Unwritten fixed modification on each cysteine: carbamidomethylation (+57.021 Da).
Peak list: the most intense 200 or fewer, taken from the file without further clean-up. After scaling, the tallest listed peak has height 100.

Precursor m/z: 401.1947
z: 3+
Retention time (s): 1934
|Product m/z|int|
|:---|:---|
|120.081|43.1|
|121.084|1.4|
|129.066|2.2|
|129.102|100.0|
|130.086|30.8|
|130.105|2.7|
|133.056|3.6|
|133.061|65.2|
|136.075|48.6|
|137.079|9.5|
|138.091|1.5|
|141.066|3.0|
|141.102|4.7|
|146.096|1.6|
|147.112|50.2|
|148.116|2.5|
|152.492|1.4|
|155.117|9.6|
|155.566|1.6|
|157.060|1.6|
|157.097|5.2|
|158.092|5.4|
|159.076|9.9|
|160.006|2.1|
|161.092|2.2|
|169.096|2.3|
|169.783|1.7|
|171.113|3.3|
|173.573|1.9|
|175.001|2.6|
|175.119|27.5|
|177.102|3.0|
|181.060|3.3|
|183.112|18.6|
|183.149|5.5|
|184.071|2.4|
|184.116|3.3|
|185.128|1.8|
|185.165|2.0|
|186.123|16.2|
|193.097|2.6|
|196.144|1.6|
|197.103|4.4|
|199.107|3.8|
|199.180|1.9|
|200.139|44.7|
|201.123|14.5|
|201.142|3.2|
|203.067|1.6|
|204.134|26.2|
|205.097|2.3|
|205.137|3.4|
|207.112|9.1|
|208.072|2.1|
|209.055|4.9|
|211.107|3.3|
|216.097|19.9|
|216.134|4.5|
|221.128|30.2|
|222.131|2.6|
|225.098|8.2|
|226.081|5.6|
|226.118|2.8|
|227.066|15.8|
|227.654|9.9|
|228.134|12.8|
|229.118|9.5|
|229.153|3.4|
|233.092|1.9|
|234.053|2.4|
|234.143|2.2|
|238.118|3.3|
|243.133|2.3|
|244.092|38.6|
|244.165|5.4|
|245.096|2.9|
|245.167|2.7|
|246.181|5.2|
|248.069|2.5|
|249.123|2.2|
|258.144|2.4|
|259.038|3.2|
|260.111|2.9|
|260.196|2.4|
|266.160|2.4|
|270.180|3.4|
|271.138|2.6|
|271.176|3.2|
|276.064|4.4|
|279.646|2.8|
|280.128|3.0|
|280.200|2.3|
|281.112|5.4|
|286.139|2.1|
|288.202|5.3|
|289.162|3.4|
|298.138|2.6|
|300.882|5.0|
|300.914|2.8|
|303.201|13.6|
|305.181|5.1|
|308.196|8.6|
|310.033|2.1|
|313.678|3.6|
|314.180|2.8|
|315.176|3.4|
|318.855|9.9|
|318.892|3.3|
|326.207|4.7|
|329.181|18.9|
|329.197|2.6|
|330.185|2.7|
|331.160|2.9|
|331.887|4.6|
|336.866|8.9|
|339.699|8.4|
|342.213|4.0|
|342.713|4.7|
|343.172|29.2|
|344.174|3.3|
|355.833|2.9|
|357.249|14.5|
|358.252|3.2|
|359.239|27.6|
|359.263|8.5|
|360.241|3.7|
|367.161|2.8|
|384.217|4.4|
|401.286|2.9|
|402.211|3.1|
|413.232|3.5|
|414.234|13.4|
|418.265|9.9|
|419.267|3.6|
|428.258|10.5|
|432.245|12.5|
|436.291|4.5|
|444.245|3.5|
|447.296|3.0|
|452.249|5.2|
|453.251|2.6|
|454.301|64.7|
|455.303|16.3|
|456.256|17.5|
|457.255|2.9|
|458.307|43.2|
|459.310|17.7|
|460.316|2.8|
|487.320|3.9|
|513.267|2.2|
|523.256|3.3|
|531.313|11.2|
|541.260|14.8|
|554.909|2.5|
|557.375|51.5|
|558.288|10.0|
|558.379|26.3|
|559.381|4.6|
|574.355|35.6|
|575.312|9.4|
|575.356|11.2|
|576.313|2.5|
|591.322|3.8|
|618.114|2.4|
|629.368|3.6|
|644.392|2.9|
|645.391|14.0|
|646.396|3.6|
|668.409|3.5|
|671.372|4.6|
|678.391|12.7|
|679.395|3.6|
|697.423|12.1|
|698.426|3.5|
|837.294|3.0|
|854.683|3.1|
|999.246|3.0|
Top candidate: DCTFSHPPLK
Probability correct: 0.99
Runners-up: none
Modified residues: only the fixed ones; Elemental formula: C53H80N14O16S; Theoretical neutral mass: 1200.5597 Da; Share of listed intensity explained: 24%; Cleavages seen: 7 of 9; From protein: Low affinity vacuolar monovalent cation/H(+) antiporter (VNX1, P42839); Protein positions: 666-675; Organism: Saccharomyces cerevisiae; Measured neutral mass: 1200.562 Da; Residues the ladder does not order: D1-C2, S5-H6
Fragment assignments:
147.112	y1 +K
260.196	y2 +L
357.249	y3 +P
454.301	y4 +P
227.654	y4^2
678.391	y6 +SH
339.699	y6^2
413.232	y7^2 +F
276.064	b2 +DC
129.102	y1-H2O
130.086	y1-NH3
436.291	y4-H2O
248.069	a2
120.081	imm(F)
121.084	imm(F) iso1
130.105	y1-H2O iso1
148.116	y1 iso1
358.252	y3 iso1
455.303	y4 iso1
679.395	y6 iso1
Probable second peptide in the scan: SKDINIVEVGK [z=3] - y2 204.134, b2 216.134, y3 303.201, b3 331.160, y4 432.245, b4 444.245, y5 531.313, b5 558.288, y6 644.392, b6 671.372

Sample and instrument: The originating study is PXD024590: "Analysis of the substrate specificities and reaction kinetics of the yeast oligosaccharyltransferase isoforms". organism=Saccharomyces cerevisiae. Sample conditions: strain: BY4742 derivative; material: purified oligosaccharyltransferase complex; genotype: OST3 complex only (ost6 deletion, OST3 overexpression, OST4-1D4 tag); extract: tryptic peptides, EndoH deglycosylated. Proteolytic enzyme: trypsin. Data were collected with HCD fragmentation on Q Exactive.